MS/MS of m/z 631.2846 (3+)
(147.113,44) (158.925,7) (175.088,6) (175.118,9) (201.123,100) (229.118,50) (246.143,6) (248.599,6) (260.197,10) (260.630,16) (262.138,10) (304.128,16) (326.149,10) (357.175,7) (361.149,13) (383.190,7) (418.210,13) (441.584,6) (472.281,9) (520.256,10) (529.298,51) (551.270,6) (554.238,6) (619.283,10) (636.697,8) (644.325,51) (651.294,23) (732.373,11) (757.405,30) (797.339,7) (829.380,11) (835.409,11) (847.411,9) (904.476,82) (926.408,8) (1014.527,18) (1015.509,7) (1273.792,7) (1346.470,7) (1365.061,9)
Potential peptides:
1. PGIDHMLAMEC[+57.0215]FDDIK, firm, 99%
Modified residues: carbamidomethylation on C11 | Backbone bonds with an ion: 8 of 15 | Protein: Saccharopine dehydrogenase (aass-1, U4PFH6) | Location: 633-648 | Species: Caenorhabditis elegans | Observed mass: 1890.832 Da | Termini: one end was not made by the enzyme
Peak labels: y1+ at 147.113 | y2+ at 260.197 | y6+ at 797.339 | y7+ at 926.408 | b4+ at 383.190 | b5+ at 520.256 | b5++ at 260.630 | b6+ at 651.294 | b6++ at 326.149 | b8+ at 835.409 | b8++ at 418.210

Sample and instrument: Organism of origin: Caenorhabditis elegans. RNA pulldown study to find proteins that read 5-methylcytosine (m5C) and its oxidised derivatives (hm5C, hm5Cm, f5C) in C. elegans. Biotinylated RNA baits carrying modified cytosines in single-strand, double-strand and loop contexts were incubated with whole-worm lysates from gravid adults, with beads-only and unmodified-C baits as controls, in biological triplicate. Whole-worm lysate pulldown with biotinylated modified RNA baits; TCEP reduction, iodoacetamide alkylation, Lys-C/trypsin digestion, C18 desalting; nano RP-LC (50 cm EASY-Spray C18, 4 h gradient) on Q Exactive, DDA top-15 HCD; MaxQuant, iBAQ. The enzyme used for digestion was trypsin. Recorded on Q Exactive. Where isotope peaks gave a fragment's charge, it was converted to its singly charged m/z.